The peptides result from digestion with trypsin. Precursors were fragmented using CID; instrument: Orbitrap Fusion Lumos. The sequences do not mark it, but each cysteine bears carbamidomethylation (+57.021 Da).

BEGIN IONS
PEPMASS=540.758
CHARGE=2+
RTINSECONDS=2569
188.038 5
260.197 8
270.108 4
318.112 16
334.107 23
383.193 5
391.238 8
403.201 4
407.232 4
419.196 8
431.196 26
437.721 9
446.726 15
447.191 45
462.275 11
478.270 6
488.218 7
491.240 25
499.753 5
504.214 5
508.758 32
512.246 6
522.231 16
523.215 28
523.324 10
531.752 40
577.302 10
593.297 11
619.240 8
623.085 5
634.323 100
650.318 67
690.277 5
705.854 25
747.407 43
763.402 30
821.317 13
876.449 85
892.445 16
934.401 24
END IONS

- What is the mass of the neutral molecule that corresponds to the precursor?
  1079.501 Da, i.e. (m/z − 1.00728) × 2.

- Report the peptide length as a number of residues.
  A total of 10 residues.

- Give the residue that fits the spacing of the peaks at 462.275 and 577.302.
  The interval measures 115.027 and matches aspartate (D), residue mass 115.027.

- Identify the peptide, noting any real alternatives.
  GM(+15.99)ELGDAMLK
ID confidence: 95%

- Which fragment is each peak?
  260.197  y2+ +LK
391.238  y3+ +M
462.275  y4+ +A
577.302  y5+ +D
634.323  y6+ +G
747.407  y7+ +L
876.449  y8+ +E
512.246  y9++ +M(+15.99)
334.107  b3+ +GM(+15.99)E
447.191  b4+ +L
504.214  b5+ +G
619.240  b6+ +D
690.277  b7+ +A
821.317  b8+ +M
934.401  b9+ +L
270.108  b3-CH4SO+
383.193  b4-CH4SO+
419.196  a4+
508.758  prec-CH4SO++
531.752  prec-H2O++
318.112  int DAM
431.196  int DAML

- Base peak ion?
  m/z 634.323 is due to y6+, that is, the last 6 residues (GDAMLK), charge 1+.

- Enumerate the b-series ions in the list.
  b3, b4, b5, b6, b7, b8 and b9.

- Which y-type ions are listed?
  y2, y3, y4, y5, y6, y7, y8 and y9.

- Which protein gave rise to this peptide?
  Bacterial microcompartment shell protein PduT (pduT, Q9XDM8, Salmonella typhimurium), residues 16 to 25 (not unique: other genes encoding it, 10).